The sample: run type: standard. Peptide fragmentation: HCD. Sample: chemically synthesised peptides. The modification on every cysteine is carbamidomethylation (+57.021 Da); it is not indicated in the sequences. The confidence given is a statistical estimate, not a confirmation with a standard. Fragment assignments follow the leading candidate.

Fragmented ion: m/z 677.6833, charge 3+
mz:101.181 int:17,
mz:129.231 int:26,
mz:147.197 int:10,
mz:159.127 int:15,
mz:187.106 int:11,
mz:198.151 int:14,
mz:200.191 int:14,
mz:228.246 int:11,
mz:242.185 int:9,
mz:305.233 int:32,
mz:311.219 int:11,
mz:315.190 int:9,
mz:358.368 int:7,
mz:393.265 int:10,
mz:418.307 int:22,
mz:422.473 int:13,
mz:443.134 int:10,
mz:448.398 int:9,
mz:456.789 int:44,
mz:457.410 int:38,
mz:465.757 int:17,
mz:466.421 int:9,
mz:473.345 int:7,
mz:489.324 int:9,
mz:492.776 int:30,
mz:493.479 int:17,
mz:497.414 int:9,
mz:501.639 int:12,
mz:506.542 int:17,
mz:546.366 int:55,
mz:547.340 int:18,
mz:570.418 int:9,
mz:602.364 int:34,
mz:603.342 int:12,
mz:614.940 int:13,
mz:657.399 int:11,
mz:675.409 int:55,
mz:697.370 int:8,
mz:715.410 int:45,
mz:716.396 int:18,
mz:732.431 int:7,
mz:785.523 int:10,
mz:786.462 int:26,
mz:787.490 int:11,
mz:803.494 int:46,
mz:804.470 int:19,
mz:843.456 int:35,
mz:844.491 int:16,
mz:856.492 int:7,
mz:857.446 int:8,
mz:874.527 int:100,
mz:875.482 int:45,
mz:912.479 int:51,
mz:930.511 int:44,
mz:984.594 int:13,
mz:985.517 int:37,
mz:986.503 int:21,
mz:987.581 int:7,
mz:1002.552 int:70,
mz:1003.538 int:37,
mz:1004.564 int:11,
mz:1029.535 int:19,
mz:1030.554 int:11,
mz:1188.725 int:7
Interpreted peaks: no assignments
Matches: no confident match